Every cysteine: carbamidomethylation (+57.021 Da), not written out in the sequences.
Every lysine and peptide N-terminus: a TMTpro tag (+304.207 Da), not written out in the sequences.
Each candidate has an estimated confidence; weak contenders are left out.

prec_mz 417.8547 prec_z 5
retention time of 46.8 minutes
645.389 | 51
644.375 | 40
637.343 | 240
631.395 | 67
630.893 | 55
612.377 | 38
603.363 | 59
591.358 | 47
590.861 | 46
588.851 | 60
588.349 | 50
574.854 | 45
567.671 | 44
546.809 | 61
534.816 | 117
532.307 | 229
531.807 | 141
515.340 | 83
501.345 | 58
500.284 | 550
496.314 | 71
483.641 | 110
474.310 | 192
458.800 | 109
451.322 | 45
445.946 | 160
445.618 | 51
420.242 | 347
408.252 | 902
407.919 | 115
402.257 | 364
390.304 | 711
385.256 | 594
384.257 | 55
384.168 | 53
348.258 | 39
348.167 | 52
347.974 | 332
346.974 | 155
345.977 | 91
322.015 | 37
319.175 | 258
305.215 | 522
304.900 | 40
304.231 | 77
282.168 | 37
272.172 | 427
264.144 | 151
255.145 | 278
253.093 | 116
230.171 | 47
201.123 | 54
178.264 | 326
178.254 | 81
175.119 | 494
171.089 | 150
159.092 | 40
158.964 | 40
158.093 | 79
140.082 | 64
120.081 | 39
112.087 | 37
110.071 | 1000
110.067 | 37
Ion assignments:
y1 +R	175.119
y2 +P	272.172
y3 +L	385.256
y4 +D	500.284
y5 +H	637.343
y5^2	319.175
b1 +D	420.242
b5^3	408.252
b6^3 +L	445.946
b7^3 +I	483.641
b9^3 +HD	567.671
y1-17	158.093
y2-17	255.145
b3-17^2	496.314
b5-17^2	603.363
internal HD	253.093
imm. H	110.071
imm. R-17	112.087
tag ion	305.215
Candidate: DKRVDLIHDLPR
Conf.: confident, 99%
Competing matches: none in contention
Molecular formula: C80[13C]14H159N23[15N]4O25
Share of listed intensity explained: 57%
Bonds covered: 8 of 11
From protein: Titin (Ttn, A2ASS6)
Organism: Mus musculus
Measured neutral mass: 2084.237 Da
Order not shown by the fragments: K2-D5

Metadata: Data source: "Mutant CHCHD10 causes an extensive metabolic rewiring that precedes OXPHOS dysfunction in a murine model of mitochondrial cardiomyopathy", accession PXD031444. The sample under study is from Mus musculus. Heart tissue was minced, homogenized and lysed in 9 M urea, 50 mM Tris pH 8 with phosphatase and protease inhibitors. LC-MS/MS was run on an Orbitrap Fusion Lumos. Recorded for this sample: material: heart. Protein cleavage by trypsin. Fragmentation: HCD; instrument: Orbitrap Fusion Lumos.